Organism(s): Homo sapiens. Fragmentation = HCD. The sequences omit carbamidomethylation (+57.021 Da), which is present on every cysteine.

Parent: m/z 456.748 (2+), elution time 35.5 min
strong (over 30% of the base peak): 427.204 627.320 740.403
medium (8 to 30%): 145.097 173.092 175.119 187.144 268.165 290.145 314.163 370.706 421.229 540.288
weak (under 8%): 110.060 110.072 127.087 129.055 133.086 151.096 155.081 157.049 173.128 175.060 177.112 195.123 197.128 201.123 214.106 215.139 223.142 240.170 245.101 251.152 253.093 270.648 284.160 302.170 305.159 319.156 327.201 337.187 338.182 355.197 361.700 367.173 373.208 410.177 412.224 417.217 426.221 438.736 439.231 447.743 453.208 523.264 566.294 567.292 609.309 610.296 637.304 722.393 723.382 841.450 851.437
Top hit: ATLSLHDR (confident)
Modifications: none
Elemental formula: C38H65N13O13
Calculated mass: 911.4825 Da
Explained intensity: 89%
Order taken from the database: none
Interpreted peaks:
175.12 → y1
290.15 → y2
427.20 → y3
540.29 → y4
270.65 → y4^2
627.32 → y5
314.16 → y5^2
740.40 → y6
370.71 → y6^2
841.45 → y7
421.23 → y7^2
173.09 → b2
373.21 → b4
410.18 → y3-17
523.26 → y4-17
609.31 → y5-18
610.30 → y5-17
305.16 → y5-18^2
722.39 → y6-18
723.38 → y6-17
361.70 → y6-18^2
412.22 → y7-18^2
155.08 → b2-18
268.17 → b3-18
355.20 → b4-18
145.10 → a2
447.74 → parent-18^2
173.13 → internal LS-28
187.14 → internal TL-28
197.13 → internal TL-18
201.12 → internal LS
215.14 → internal TL
251.15 → internal LH
253.09 → internal HD
284.16 → internal TLS-18
302.17 → internal TLS
338.18 → internal SLH
453.21 → internal SLHD
110.07 → Imm-H